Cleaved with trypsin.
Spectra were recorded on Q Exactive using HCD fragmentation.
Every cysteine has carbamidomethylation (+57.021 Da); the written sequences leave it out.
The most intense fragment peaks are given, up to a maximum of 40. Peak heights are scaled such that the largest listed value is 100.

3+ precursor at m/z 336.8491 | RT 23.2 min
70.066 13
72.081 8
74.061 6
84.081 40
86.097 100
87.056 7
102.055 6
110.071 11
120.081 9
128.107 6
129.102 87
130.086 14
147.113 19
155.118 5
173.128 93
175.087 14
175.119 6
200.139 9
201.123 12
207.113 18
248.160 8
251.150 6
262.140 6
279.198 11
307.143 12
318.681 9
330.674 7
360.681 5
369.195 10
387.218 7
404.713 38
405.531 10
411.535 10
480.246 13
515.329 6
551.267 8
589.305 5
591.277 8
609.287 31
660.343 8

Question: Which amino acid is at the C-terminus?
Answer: Lysine, K.

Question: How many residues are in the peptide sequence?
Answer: It has 9 residues.

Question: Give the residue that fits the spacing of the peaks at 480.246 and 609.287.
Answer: That is a gap of 129.041, so it matches glutamate (E) (residue mass 129.043).

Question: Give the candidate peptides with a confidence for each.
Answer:
- SIAKEGFEK, 0.99

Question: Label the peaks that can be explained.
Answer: immonium L/I (86.097), a2 (173.128), y1-H2O (129.102), immonium K-NH3 (84.081), y7 2+ (404.713), y5 (609.287), y1 (147.113), y1-NH3 (130.086), y4 (480.246), b2 (201.123), y6 2+ (369.195), int(AK) (200.139), immonium F (120.081), y5-H2O (591.277), immonium E (102.055), y1 2+ (74.061), y6-NH3 2+ (360.681)

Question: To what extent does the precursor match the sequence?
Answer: The calculated m/z comes out at 336.8502, for an error of -3.3 ppm.

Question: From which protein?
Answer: 60 kDa heat shock protein, mitochondrial (HSPD1, P10809), residues 122 to 130.

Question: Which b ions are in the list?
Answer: b2.

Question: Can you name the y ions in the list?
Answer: y1, y4, y5, y6 and y7.